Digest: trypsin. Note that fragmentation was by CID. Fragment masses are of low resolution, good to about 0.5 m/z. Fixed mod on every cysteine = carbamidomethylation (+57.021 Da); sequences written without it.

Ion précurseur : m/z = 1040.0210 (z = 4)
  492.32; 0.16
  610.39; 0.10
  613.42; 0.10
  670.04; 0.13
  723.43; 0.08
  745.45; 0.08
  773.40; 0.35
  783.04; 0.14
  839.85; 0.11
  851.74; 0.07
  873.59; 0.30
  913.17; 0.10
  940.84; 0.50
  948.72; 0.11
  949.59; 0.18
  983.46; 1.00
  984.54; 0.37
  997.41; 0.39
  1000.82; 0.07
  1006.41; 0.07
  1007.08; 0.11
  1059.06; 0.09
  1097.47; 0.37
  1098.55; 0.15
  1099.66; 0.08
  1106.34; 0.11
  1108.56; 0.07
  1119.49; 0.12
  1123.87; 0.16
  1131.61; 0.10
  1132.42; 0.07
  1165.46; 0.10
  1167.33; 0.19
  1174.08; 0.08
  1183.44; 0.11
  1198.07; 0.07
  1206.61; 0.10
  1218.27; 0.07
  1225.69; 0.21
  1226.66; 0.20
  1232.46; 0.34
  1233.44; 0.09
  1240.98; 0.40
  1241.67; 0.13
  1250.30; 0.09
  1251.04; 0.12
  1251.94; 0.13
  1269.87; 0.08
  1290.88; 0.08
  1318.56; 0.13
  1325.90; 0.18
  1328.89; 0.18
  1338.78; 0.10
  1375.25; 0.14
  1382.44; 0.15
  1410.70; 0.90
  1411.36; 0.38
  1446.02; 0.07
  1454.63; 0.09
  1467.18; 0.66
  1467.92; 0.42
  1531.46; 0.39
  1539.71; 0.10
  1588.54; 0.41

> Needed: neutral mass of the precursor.
Applying (m/z − 1.00728) × 4 yields 4156.055 Da.

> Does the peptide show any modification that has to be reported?
No modifications to list.

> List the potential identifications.
LLSLHGNDVSTLQEGIFADVTSLSHLAIGANPLYCDCR
Probability: 99%

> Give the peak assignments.
| m/z | ion |
|---|---|
| 492.32 | y7^2 |
| 610.39 | y4 |
| 613.42 | y10^2 |
| 670.04 | y11^2 |
| 773.40 | y5 |
| 783.04 | b15^2 |
| 839.85 | b16^2 |
| 913.17 | b17^2 |
| 940.84 | b27^3 |
| 948.72 | b18^2 |
| 949.59 | b9 |
| 983.46 | y7 |
| 984.54 | y7 isotope |
| 997.41 | b29^3 or b19-18^2 |
| 1006.41 | b19^2 |
| 1059.06 | b31^3 |
| 1097.47 | y8 |
| 1098.55 | y8 isotope |
| 1106.34 | b21^2 |
| 1131.61 | y20^2 |
| 1167.33 | y21^2 |
| 1183.44 | b34^3 |
| 1206.61 | b23^2 |
| 1225.69 | y10 |
| 1226.66 | y10 isotope |
| 1240.98 | y22^2 |
| 1318.56 | b25^2 |
| 1325.90 | y24^2 |
| 1338.78 | y11 |
| 1410.70 | b27^2 |
| 1454.63 | y26^2 |
| 1467.18 | b28^2 |

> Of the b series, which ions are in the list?
b9, b15, b16, b17, b18, b19, b21, b23, b25, b27, b28, b31 and b34.